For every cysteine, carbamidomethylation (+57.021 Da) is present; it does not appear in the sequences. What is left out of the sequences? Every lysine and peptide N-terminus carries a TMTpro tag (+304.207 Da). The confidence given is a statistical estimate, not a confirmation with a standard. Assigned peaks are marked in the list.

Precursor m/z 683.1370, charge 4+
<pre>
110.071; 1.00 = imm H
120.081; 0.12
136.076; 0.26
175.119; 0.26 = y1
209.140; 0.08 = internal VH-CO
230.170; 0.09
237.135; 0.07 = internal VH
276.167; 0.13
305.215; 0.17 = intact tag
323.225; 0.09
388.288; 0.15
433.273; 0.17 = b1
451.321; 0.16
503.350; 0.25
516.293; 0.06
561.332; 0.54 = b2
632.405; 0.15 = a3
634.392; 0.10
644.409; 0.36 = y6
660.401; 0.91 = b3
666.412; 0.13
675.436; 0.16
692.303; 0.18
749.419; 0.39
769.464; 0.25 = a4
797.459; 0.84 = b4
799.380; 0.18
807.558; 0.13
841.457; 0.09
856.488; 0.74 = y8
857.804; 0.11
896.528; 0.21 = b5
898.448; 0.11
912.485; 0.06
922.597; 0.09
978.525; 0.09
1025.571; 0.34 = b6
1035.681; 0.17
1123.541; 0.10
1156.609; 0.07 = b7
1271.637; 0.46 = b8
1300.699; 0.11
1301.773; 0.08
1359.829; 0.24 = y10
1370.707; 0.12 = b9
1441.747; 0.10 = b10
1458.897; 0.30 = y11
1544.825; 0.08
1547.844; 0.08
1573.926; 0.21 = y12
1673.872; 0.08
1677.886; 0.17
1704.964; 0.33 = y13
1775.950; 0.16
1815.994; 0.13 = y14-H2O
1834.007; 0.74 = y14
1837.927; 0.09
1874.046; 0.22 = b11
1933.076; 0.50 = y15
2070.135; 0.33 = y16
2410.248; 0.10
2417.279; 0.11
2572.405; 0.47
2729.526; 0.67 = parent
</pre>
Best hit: QQVHVEMDVAKPDLTAALR - 99%
PTMs: only the fixed ones; Monoisotopic mass: 2728.5191 Da; Precursor mass error: -0.1 ppm; Bonds covered: 13 of 18; Species: Rattus norvegicus

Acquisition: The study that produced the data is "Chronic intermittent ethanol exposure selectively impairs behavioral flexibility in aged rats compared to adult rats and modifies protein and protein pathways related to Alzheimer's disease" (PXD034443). The sample was obtained from Rattus norvegicus. Sample conditions: material: hippocampus; time: aged (70 weeks old at start); tmt mix: ethanol gavage and water gavage rats; fraction: 4. The protein sample was treated with trypsin for digestion. The instrument used was Q Exactive HF.